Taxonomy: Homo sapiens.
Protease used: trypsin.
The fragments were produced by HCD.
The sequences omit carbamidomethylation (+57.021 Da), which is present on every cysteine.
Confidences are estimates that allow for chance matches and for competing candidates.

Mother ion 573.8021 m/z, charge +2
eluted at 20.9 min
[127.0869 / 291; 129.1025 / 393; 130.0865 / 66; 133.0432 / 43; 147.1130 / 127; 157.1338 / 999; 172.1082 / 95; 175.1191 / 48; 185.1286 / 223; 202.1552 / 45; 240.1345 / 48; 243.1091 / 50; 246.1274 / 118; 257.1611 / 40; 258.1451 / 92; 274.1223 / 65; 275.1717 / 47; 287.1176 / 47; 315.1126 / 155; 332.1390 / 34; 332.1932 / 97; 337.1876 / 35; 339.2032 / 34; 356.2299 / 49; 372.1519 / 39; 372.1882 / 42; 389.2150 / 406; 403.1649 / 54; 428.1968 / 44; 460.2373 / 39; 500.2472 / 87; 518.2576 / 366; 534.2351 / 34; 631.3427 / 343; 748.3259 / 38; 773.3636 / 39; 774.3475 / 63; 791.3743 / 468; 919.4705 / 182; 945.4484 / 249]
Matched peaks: {"147.1130": "y1 +K", "275.1717": "y2 +Q", "332.1932": "y3 +G", "389.2150": "y4 +G", "518.2576": "y5 +E", "631.3427": "y6 +I", "791.3743": "y7 +C", "919.4705": "y8 +K", "460.2373": "y8++", "356.2299": "b3 +(+43.01)-AIK", "129.1025": "y1-H2O", "130.0865": "y1-NH3", "257.1611": "y2-H2O", "258.1451": "y2-NH3", "372.1882": "y4-NH3", "500.2472": "y5-H2O", "773.3636": "y7-H2O", "774.3475": "y7-NH3", "339.2032": "b3-NH3", "243.1091": "int(GGQ)", "246.1274": "int(CI-CO)", "274.1223": "int(CI)", "372.1519": "int(EGGQ)", "403.1649": "int(CIE)", "133.0432": "immonium C(cam)"}
Sequences that fit:
#1 (+43.01)-AIKCIEGGQK 0.99
Calculated monoisotopic mass: 1145.5863 Da
Matched intensity: 58%
Bond coverage: 8 of 9
Protein match: Pleckstrin (PLEK, P08567)
Location: 99-108
Organism: Homo sapiens
Neutral mass: 1145.590 Da